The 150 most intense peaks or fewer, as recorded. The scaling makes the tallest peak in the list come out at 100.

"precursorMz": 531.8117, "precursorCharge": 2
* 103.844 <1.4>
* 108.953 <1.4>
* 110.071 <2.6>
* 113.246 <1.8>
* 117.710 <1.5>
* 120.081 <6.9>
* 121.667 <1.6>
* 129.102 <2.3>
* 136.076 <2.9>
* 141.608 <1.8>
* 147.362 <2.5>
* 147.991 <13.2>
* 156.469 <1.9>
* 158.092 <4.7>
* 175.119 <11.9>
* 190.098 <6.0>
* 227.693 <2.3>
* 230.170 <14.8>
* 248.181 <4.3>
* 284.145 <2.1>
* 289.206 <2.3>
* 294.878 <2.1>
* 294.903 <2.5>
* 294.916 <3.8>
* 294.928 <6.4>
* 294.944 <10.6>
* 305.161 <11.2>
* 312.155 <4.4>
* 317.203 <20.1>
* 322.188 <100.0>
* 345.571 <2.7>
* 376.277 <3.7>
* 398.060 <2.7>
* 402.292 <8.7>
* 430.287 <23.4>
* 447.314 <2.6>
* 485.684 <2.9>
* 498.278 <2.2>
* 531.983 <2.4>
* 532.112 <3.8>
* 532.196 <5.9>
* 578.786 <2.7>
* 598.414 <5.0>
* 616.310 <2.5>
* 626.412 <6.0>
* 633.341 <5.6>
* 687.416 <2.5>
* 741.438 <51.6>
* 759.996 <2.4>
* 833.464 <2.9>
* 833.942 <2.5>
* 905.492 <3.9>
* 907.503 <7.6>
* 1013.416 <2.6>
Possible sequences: {"[TMT6plex]-SLPVDFR": 0.95}
Modified residues: a TMT 6/10/11-plex tag on the N-terminus | Calculated monoisotopic mass: 1061.6072 Da | Error: +1.5 ppm | Bond coverage: 5 of 6 | Protein: Endoribonuclease Dicer (DICER1, A0A8C0N078) | Protein positions: 1084-1090 | Precursor neutral mass: 1061.609 Da | Residues the ladder does not order: P3-V4
Interpreted peaks:
mz,ion
175.119,y1
322.188,y2
633.341,y5
317.203,b1
430.287,b2
626.412,b4
741.438,b5
158.092,y1-NH3
305.161,y2-NH3
616.310,y5-NH3
289.206,a1
402.292,a2
598.414,a4
312.155,internal PVD
120.081,immonium F
230.170,whole tag

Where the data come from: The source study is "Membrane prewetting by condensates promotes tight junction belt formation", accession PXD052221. Organism(s): Canis lupus familiaris. Conditions of this sample: strain: MDCK-II. The enzyme used for digestion was trypsin. The instrument in this experiment was Orbitrap Fusion Lumos.